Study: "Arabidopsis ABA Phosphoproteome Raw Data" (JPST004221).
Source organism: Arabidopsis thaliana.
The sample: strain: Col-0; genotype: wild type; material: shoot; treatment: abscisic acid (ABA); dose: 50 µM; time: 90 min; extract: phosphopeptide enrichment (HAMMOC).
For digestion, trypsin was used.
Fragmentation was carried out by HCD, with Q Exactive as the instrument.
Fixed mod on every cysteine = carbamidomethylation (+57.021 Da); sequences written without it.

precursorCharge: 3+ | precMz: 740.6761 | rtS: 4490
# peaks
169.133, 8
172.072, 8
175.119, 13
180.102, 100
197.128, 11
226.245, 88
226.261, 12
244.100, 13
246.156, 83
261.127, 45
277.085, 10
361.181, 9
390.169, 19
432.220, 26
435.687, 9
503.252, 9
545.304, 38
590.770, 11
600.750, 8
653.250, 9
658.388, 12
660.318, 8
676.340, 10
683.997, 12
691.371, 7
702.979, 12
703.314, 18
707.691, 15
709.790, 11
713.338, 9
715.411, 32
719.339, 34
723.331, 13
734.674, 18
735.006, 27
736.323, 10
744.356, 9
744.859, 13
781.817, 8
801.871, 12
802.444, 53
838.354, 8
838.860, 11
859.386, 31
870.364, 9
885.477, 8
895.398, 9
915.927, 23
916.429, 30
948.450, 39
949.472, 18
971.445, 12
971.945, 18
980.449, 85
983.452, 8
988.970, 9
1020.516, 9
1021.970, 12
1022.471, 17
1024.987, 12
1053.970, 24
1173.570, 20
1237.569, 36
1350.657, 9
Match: IM[Oxidation]EIDDHIGCAM[Oxidation]SGLIADAR (99%)
Error: +2.0 ppm
Matched intensity: 74%
Bonds covered: 19 of 19
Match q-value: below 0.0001
Observed mass: 2219.006 Da
Order not fixed by the main ion series: none
Ions assigned:
980.449  y18(2+)
246.156  y2
802.444  y8
261.127  b2
948.450  y18-CH4SO(2+)
545.304  y5
1237.569  y12
719.339  precursor-CH4SO(3+)
715.411  y7
859.386  y16(2+)
916.429  y17(2+)+i
735.006  precursor-NH3(3+)
432.220  y4
1053.970  y19(2+)
915.927  y17(2+)
1173.570  y12-CH4SO
390.169  b3
734.674  precursor-H2O(3+)
949.472  y9
971.945  y18-NH3(2+)
703.314  y19(3+)+i
1022.471  b9-H2O
744.859  y14(2+)+i
175.119  y1
702.979  y19(3+)
658.388  y6
801.871  y15(2+)
971.445  y18-H2O(2+)
1021.970  y19-CH4SO(2+)
197.128  b2-CH4SO
838.860  b15(2+)+i
590.770  y11(2+)
709.790  b12(2+)
277.085  internal-M[Oxidation]E
744.356  y14(2+)
435.687  b7(2+)
361.181  y3
503.252  b4
1020.516  y10
1350.657  y13
870.364  b7
838.354  b15(2+)
885.477  y9-CH4SO
983.452  b8
600.750  b10(2+)
781.817  b14(2+)